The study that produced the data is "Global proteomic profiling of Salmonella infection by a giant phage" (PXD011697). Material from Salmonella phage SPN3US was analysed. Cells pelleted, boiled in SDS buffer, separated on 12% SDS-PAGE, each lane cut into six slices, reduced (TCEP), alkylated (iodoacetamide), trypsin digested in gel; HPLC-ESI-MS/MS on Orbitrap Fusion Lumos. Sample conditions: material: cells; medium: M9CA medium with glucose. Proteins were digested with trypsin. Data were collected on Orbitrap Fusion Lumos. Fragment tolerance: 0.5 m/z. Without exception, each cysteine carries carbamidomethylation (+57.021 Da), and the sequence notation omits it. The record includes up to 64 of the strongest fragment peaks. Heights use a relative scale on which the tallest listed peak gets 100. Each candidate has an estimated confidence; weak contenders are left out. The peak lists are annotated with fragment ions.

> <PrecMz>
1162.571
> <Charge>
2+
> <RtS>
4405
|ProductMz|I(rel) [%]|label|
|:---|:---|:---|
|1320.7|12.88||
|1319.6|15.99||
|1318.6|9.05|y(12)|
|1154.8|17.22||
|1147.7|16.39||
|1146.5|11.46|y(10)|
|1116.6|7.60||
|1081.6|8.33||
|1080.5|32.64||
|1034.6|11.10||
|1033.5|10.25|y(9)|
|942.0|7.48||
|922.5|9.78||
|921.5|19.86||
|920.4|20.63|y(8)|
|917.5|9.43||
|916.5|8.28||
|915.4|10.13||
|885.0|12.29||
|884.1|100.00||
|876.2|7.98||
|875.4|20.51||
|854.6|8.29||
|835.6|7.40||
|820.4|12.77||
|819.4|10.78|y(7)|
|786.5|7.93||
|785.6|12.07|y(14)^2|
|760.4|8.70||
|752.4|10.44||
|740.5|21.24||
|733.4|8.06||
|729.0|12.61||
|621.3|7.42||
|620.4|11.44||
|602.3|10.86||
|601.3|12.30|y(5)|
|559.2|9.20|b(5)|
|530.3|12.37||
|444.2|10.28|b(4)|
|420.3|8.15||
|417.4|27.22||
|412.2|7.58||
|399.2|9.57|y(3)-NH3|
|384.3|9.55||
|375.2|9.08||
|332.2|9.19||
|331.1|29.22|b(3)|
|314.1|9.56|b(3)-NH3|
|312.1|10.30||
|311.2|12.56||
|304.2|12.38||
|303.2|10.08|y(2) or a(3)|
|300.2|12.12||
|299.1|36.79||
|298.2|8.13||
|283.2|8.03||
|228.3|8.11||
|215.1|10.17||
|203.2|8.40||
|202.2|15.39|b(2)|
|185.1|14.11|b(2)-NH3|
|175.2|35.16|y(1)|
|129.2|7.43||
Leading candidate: SNELDPVNHGDLITSMGQLQR, 99%
Theoretical neutral mass: 2323.1227 Da
Cleavages seen: 12 of 20
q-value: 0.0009
Order not shown by the fragments: S1-N2, P6-V7, N8-H9, G10-D11, S15-M16, G17-Q20